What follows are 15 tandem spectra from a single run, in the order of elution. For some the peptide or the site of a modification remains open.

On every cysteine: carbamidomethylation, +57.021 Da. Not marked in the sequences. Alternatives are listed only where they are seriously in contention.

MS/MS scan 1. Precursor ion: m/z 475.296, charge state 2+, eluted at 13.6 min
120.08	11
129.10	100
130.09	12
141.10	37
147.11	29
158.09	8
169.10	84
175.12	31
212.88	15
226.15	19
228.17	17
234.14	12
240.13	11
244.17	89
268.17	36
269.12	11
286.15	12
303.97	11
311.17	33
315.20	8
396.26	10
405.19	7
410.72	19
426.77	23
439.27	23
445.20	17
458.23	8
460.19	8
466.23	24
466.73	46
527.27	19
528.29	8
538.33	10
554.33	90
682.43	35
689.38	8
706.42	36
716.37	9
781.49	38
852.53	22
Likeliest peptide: PAVKPAAAPK
Conf.: high
Chemical formula: C44H76N12O11
Backbone bonds with an ion: 7 of 9
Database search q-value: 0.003
Source protein: Nucleolar and coiled-body phosphoprotein 1 (NOLC1, Q14978)
Protein's organism: Homo sapiens
Order not fixed by the main ion series: P5-A7
Assignments: {"y1-H2O": 129.10, "y1-NH3": 130.09, "a2": 141.10, "y1": 147.11, "b2": 169.10, "y2-H2O": 226.15, "int. VK": 228.17, "int. PAA": 240.13, "y2": 244.17, "b3": 268.17, "int. PAAA": 311.17, "y3": 315.20, "b4": 396.26, "y9 2+": 426.77, "y6": 554.33, "y7": 682.43, "b8": 706.42, "y8": 781.49, "y9": 852.53}

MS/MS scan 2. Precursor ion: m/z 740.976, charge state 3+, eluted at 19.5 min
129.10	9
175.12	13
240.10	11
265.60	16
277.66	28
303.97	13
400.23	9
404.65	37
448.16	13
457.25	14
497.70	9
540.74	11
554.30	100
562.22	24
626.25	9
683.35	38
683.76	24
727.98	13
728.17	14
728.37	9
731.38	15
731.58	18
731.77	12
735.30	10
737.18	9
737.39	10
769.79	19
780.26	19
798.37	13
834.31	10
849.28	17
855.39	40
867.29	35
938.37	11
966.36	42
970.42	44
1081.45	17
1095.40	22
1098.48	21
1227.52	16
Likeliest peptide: M[Oxidation]RE[Dehydrated]DYDSVEQDGDEPGPQR
Conf.: low
Could also be: M[Oxidation]RED[Dehydrated]YDSVEQDGDEPGPQR, very low; M[Oxidation]REDYD[Dehydrated]SVEQDGDEPGPQR, very low
Localization is not certain.
Source protein: RNA-binding protein 8A (RBM8A, Q9Y5S9)
Protein's organism: Homo sapiens
Assignments under the best match: {"y1": 175.12, "b4 2+": 265.60, "y5 2+": 277.66, "y3": 400.23, "b6 2+": 404.65, "b7 2+": 448.16, "y4": 457.25, "b8 2+": 497.70, "y10-H2O 2+": 540.74, "y5": 554.30, "b9 2+": 562.22, "b10 2+": 626.25, "y6": 683.35, "b11 2+": 683.76, "p-NH3 3+": 735.30, "b13 2+": 769.79, "y7": 798.37, "b14 2+": 834.31, "y8": 855.39, "y9": 970.42, "y10-NH3": 1081.45, "y10": 1098.48, "y11": 1227.52}

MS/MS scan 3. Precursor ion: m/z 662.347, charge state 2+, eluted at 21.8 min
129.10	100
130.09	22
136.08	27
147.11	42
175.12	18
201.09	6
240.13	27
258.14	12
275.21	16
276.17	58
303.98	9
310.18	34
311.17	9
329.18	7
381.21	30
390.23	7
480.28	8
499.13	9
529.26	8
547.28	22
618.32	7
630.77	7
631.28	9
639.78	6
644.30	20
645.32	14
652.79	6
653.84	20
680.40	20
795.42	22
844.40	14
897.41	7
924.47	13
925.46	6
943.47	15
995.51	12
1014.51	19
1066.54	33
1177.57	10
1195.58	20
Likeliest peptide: KEAAEN[Deamidated]SLVAYK
Conf.: high
Chemical formula: C58H94N14O21
Backbone bonds with an ion: 10 of 11
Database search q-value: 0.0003
Source protein: 14-3-3 protein epsilon (YWHAE, P62258)
Protein's organism: Homo sapiens
Order not fixed by the main ion series: S7-L8
Assignments: {"y1-H2O": 129.10, "y1-NH3": 130.09, "Imm-Y": 136.08, "y1": 147.11, "int. EA": 201.09, "b2-H2O": 240.13, "b2": 258.14, "y2": 310.18, "b3-H2O": 311.17, "b3": 329.18, "y3": 381.21, "y4": 480.28, "b5": 529.26, "p-NH3 2+": 653.84, "y6": 680.40, "y7": 795.42, "b8": 844.40, "y8": 924.47, "b9-H2O": 925.46, "b9": 943.47, "y9": 995.51, "b10": 1014.51, "y10": 1066.54, "b11": 1177.57, "y11": 1195.58}

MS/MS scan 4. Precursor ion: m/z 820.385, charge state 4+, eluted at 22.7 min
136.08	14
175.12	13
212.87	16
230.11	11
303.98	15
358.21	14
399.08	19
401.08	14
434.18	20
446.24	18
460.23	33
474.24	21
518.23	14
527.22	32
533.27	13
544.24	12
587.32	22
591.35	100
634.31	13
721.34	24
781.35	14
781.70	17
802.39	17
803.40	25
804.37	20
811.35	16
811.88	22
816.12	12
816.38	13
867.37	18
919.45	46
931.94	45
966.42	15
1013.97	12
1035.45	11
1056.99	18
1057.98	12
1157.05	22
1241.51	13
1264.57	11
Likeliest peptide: none found

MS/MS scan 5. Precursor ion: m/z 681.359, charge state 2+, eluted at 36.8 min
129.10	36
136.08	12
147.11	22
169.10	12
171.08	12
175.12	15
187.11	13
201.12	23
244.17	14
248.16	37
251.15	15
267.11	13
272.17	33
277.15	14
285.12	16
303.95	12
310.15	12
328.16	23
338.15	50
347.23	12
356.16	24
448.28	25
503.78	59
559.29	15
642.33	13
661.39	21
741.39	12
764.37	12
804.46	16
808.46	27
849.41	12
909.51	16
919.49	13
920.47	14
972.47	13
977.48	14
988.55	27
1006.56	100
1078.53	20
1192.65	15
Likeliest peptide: ST[Dehydrated]GGAPTFNVTVTK
Conf.: low
Could also be: S[Dehydrated]TGGAPTFNVTVTK, very low
Localization is not certain.
Source protein: Profilin-1 (PFN1, P07737)
Protein's organism: Homo sapiens
Assignments under the best match: {"y1-H2O": 129.10, "y1": 147.11, "int. AP": 169.10, "b2": 171.08, "int. VT": 201.12, "y2": 248.16, "b4-H2O": 267.11, "b4": 285.12, "a5": 328.16, "b5-H2O": 338.15, "y3": 347.23, "b5": 356.16, "y4": 448.28, "y9 2+": 503.78, "int. PTFNV": 559.29, "y6": 661.39, "y7": 808.46, "y8": 909.51, "y9-H2O": 988.55, "y9": 1006.56}

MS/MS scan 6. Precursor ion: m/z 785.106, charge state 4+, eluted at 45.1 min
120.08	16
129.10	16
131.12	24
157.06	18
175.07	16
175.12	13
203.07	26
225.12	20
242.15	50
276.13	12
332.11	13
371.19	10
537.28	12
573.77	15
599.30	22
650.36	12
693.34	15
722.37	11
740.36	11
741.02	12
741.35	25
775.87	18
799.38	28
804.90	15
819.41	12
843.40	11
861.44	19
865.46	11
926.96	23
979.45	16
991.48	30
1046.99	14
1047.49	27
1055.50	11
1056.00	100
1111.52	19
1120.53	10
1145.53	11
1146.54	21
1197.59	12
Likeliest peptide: SDSEDICLFTKDEPN[Deamidated]STPEKTEQFYR
Conf.: low
Assignments: {"Imm-F": 120.08, "a2": 175.07, "y1": 175.12, "b2": 203.07, "int. DSE": 332.11, "y9 2+": 599.30, "y11 2+": 693.34, "y13 2+": 799.38, "y6": 843.40, "y9": 1197.59}

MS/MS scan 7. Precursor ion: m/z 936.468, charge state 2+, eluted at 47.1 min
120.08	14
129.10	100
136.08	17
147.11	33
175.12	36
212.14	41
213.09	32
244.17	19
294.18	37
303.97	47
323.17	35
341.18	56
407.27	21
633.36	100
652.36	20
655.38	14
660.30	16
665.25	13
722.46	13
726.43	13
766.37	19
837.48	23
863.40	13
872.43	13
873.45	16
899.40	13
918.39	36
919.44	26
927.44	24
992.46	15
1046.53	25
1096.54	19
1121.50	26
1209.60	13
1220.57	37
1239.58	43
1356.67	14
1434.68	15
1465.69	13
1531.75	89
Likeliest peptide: [Delta:H(2)C(2)]-EGKPTIVEEDDPELFK
Conf.: fairly high
Backbone bonds with an ion: 11 of 15
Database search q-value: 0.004
Source protein: DnaJ homolog subfamily C member 8 (DNAJC8, O75937)
Protein's organism: Homo sapiens
Order not fixed by the main ion series: E1-G2, T5-I6, P12-E13
Assignments: {"Imm-F": 120.08, "y1-H2O": 129.10, "y1": 147.11, "b2": 213.09, "y2": 294.18, "b3-H2O": 323.17, "b3": 341.18, "y3": 407.27, "y5": 633.36, "b6": 652.36, "b12-NH3 2+": 660.30, "y13 2+": 766.37, "y7": 863.40, "y8": 992.46, "y9": 1121.50, "y10": 1220.57, "b11": 1239.58, "y12": 1434.68, "b13": 1465.69, "y13": 1531.75}

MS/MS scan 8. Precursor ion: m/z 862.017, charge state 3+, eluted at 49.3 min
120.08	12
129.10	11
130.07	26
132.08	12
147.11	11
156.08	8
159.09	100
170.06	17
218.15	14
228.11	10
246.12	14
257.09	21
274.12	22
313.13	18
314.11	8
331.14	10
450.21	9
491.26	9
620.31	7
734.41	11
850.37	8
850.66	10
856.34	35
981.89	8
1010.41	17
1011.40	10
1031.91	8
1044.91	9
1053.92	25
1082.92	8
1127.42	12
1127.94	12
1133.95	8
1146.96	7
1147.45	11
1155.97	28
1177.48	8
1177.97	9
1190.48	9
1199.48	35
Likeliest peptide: WSGFSGGAIECETAENTEECIAK with a calcium ion in place of two protons (+37.947 Da) (unlocalised)
Conf.: low
Assignments: {"Imm-F": 120.08, "y1-H2O": 129.10, "y1": 147.11, "Imm-W": 159.09, "y2": 218.15, "a2": 246.12, "b2": 274.12, "b3-H2O": 313.13, "b3": 331.14, "y4": 491.26, "y5": 620.31, "p-NH3 3+": 856.34, "y17 2+": 981.89, "y18 2+": 1010.41, "y19-H2O 2+": 1044.91, "y19 2+": 1053.92, "y21-H2O 2+": 1146.96, "y21-NH3 2+": 1147.45, "y21 2+": 1155.97, "y22-H2O 2+": 1190.48, "y22 2+": 1199.48}

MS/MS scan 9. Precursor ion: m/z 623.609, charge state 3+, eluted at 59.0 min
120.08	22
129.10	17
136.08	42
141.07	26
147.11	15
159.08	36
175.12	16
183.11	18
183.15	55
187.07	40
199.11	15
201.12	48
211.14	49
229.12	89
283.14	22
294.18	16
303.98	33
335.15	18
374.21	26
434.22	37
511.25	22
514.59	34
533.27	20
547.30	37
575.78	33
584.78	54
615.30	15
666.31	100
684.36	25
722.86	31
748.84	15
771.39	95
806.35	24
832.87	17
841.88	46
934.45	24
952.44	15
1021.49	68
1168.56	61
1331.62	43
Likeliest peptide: GEADAMSLDGGYLYIAGK plus a calcium ion in place of two protons (+37.947 Da), site not determined
Conf.: very low
Assignments: {"y1-H2O": 129.10, "Imm-Y": 136.08, "y1": 147.11, "a2": 159.08, "b2": 187.07, "y14 2+": 748.84, "y15 2+": 806.35, "y16-H2O 2+": 832.87, "y16 2+": 841.88}

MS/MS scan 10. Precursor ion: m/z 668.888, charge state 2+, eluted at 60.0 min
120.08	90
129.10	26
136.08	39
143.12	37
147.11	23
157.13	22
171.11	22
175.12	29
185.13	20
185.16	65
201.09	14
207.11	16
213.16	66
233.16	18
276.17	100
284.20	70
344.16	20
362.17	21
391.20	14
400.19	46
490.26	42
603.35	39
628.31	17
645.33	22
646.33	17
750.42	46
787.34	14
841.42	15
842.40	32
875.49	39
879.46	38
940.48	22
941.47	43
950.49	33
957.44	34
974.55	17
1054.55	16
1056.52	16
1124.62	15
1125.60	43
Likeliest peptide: LVAIVD[Dehydrated]VIDQNR
Conf.: fairly high
Chemical formula: C59H101N17O18
Backbone bonds with an ion: 6 of 11
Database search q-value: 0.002
Source protein: Large ribosomal subunit protein eL14 (RPL14, P50914)
Protein's organism: Homo sapiens
Order not fixed by the main ion series: L1-V2, D6-V7, I8-N11
Assignments: {"y1": 175.12, "a2": 185.16, "b2": 213.16, "b3": 284.20, "y3-NH3": 400.19, "y5-NH3": 628.31, "y5": 645.33, "y7": 841.42, "y8": 940.48, "y10": 1124.62}

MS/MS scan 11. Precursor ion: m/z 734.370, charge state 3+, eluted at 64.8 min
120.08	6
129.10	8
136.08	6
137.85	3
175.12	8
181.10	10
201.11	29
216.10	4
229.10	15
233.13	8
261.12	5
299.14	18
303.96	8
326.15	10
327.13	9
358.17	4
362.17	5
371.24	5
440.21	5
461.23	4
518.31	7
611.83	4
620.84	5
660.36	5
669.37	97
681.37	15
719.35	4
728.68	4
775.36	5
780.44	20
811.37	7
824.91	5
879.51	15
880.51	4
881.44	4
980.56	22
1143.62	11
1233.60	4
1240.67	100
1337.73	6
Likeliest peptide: T[Dehydrated]DGALLVNAMFFKPHWDEK
Conf.: very low
Could also be: TD[Dehydrated]GALLVNAMFFKPHWDEK, very low
Localization is not certain.
Assignments under the best match: {"Imm-F": 120.08, "y1-H2O": 129.10, "a4": 299.14, "b4": 327.13, "b5": 440.21, "y7-H2O 2+": 461.23, "p-NH3 3+": 728.68, "y12 2+": 775.36, "y6": 811.37, "y13 2+": 824.91, "y14 2+": 881.44, "y9": 1233.60}

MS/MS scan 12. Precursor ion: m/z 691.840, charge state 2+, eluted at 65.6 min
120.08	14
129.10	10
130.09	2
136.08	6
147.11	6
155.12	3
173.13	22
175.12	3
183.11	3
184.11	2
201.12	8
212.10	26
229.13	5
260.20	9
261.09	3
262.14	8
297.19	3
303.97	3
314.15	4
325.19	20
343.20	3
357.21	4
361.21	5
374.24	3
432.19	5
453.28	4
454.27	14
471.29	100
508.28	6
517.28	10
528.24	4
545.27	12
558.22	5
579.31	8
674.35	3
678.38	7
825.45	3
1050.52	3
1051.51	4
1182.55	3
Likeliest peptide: TVMEN[Ammonia-loss]FVAFVDK
Conf.: medium
Assignments: {"Imm-F": 120.08, "y1-H2O": 129.10, "y1-NH3": 130.09, "y1": 147.11, "a2": 173.13, "b2-H2O": 183.11, "b2": 201.12, "y2": 262.14, "b3-H2O": 314.15, "y3-H2O": 343.20, "y3": 361.21, "y4": 508.28, "b5": 558.22, "y5": 579.31, "y6": 678.38, "y7": 825.45, "y9": 1051.51, "y10": 1182.55}

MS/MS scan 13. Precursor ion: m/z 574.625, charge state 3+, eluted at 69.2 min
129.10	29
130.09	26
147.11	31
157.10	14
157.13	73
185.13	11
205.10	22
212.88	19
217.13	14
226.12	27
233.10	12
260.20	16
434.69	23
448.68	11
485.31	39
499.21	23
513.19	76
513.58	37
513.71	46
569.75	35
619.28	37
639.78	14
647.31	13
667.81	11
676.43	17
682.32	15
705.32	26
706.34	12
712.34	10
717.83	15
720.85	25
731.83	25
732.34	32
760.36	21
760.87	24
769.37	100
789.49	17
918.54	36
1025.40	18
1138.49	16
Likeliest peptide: ALPFWNEEIVPQIK with a calcium ion in place of two protons (+37.947 Da) (unlocalised)
Conf.: fairly high
Assignments: {"y1-H2O": 129.10, "y1-NH3": 130.09, "y1": 147.11, "a2": 157.13, "b2": 185.13, "y2": 260.20, "y4": 485.31, "y10 2+": 647.31, "b6-NH3": 712.34, "y11 2+": 720.85, "y12-H2O 2+": 760.36, "y12-NH3 2+": 760.87, "y12 2+": 769.37, "b8": 1025.40, "b9": 1138.49}

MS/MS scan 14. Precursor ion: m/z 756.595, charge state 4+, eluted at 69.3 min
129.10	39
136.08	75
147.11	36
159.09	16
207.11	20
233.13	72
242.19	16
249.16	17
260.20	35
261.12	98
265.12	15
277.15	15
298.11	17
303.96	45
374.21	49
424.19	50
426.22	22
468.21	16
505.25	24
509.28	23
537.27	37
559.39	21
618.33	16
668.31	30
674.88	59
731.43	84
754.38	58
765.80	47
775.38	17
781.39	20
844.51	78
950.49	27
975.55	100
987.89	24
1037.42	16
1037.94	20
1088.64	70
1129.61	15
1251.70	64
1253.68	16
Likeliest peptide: SFIKDYPVVSIEDPFDQDDWGAWQK with a potassium ion in place of a proton (+37.956 Da); the site is not settled
Conf.: low
Assignments: {"y1-H2O": 129.10, "Imm-Y": 136.08, "y1": 147.11, "Imm-W": 159.09, "a2": 207.11, "b7 2+": 426.22, "b6": 754.38, "y12 2+": 765.80, "y6": 775.38, "b8": 950.49, "y16 2+": 987.89, "y17 2+": 1037.42}

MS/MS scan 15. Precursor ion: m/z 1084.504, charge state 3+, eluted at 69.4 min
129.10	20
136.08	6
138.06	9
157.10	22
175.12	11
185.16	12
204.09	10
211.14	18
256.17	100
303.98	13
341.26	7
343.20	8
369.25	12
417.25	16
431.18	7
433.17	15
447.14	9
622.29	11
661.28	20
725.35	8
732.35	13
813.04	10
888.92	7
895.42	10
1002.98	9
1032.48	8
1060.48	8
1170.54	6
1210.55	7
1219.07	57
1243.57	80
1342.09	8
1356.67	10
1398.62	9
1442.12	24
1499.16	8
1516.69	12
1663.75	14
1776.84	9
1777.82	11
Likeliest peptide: GVVISDDEPGYDLDLFCIPNHYAEDLER
Conf.: high
Chemical formula: C143H211N35O50S
Backbone bonds with an ion: 18 of 27
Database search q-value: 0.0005
Source protein: Hypoxanthine-guanine phosphoribosyltransferase (HPRT1, P00492)
Protein's organism: Homo sapiens
Order not fixed by the main ion series: G1-V2, D6-E8, G10-Y11, L13-D14, P19-N20, A23-D25, L26-E27
Assignments: {"a2": 129.10, "Imm-Y": 136.08, "b2": 157.10, "y1": 175.12, "int. IP": 211.14, "b3": 256.17, "a4": 341.26, "b4": 369.25, "y3": 417.25, "int. ISDD": 431.18, "int. PGYD": 433.17, "int. SDDE": 447.14, "y10 2+": 622.29, "int. PGYDLD": 661.28, "y6": 732.35, "y14 2+": 888.92, "y7": 895.42, "y16 2+": 1002.98, "y8": 1032.48, "y17 2+": 1060.48, "y19 2+": 1170.54, "y20-NH3 2+": 1210.55, "y20 2+": 1219.07, "y10": 1243.57, "y11": 1356.67, "y23 2+": 1398.62, "y24 2+": 1442.12, "y12": 1516.69, "y13": 1663.75, "y14": 1776.84}

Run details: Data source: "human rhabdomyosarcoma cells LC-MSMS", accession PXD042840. Sample species: Homo sapiens. The study asks how the traditional medicine Pien Tze Huang (PZH) inhibits enterovirus A71 replication. Human rhabdomyosarcoma (RD) cells infected with EV-A71 were treated with PZH or PBS for 24 h, and whole-cell proteomes were compared by label-free quantitative proteomics. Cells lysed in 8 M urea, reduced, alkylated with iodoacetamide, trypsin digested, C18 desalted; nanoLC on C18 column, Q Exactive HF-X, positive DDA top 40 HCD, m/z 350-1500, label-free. For digestion, trypsin was used. The fragmentation method was HCD.